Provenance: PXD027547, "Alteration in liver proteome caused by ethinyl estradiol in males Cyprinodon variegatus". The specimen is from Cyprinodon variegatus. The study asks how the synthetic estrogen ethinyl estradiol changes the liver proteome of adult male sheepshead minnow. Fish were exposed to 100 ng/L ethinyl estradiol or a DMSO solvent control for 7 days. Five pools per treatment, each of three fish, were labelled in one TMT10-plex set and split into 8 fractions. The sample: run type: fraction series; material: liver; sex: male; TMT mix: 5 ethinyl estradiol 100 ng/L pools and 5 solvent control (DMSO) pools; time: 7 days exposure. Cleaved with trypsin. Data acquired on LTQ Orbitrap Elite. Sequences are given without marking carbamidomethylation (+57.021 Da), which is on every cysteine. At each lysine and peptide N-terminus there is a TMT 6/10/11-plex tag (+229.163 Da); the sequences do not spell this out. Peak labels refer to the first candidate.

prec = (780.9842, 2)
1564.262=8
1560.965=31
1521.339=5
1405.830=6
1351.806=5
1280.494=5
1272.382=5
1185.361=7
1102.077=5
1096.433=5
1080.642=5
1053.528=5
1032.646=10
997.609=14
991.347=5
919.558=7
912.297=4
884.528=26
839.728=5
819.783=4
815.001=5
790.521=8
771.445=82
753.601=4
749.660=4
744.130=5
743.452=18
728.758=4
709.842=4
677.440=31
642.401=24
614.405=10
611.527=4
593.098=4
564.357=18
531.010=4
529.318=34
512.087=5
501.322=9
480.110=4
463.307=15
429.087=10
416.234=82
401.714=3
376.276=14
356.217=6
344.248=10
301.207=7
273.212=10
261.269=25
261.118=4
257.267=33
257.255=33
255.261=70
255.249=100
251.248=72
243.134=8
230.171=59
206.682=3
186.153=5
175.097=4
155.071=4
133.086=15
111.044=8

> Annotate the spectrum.
230.171: intact tag | 273.212: a1 | 301.207: b1 | 356.217: LLE internal | 376.276: y1 | 416.234: b2 | 463.307: y2 | 501.322: a3 | 529.318: b3 | 564.357: y3 | 614.405: a4 | 642.401: b4 | 677.440: y4 | 743.452: a5 | 771.445: b5 | 790.521: y5 | 884.528: b6 | 919.558: y6 | 997.609: b7 | 1032.646: y7 | 1080.642: b8-H2O | 1560.965: precursor

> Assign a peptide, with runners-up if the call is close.
ADLLEILTSK
Posterior probability: 99%

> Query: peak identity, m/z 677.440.
Peak at m/z 677.440, assigned y4: the last 4 residues (LTSK), charge 1+.